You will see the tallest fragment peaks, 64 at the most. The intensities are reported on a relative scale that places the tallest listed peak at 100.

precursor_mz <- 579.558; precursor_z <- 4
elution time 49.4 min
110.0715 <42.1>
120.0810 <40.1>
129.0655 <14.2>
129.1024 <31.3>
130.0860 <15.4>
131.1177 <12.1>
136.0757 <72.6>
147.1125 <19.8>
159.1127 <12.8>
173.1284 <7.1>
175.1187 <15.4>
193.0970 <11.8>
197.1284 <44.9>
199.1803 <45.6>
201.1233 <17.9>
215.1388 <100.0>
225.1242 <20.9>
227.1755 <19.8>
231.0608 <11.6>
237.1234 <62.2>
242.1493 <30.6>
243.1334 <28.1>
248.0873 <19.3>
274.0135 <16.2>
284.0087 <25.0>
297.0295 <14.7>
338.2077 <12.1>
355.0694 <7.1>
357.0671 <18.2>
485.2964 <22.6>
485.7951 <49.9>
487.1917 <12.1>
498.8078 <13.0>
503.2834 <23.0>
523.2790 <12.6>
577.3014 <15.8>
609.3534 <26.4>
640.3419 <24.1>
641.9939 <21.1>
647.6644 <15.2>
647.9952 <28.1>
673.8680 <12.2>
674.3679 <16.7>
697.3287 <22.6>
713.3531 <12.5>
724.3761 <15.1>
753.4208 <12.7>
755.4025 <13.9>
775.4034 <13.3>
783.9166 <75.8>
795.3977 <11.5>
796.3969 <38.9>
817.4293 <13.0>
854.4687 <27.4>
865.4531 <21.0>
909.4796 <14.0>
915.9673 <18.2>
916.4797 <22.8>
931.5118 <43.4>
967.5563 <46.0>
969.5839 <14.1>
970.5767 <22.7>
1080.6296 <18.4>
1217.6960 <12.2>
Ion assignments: 147.1125 (y1), 503.2834 (y4), 640.3419 (y5), 753.4208 (y6), 854.4687 (y7), 967.5563 (y8), 1080.6296 (y9), 1217.6960 (y10), 609.3534 (y10²⁺), 673.8680 (y11²⁺), 755.4025 (y12²⁺), 783.9166 (y13²⁺), 865.4531 (y14²⁺), 577.3014 (y14³⁺), 915.9673 (y15²⁺), 243.1334 (b2), 129.1024 (y1-H2O), 130.0860 (y1-NH3), 775.4034 (y13-NH3²⁺), 225.1242 (b2-H2O), 338.2077 (b3-H2O), 215.1388 (a2), 199.1803 (internal IL-CO), 227.1755 (internal IL), 242.1493 (internal LQ), 487.1917 (internal GYEH), 110.0715 (imm H), 136.0757 (imm Y), 674.3679 (y11²⁺ isotope)
Peptide call: EILQTYGYEHILTLHNLEK as its M+1 isotope
Estimated probability: 0.90
Also possible: nothing close
Matched intensity: 53%
Bond coverage: 14 of 18
Species: Homo sapiens
Precursor neutral mass: 2314.203 Da (M+1 peak)

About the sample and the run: The sample derives from Homo sapiens. Enzymatic digestion was performed using trypsin. Note that fragmentation was by HCD.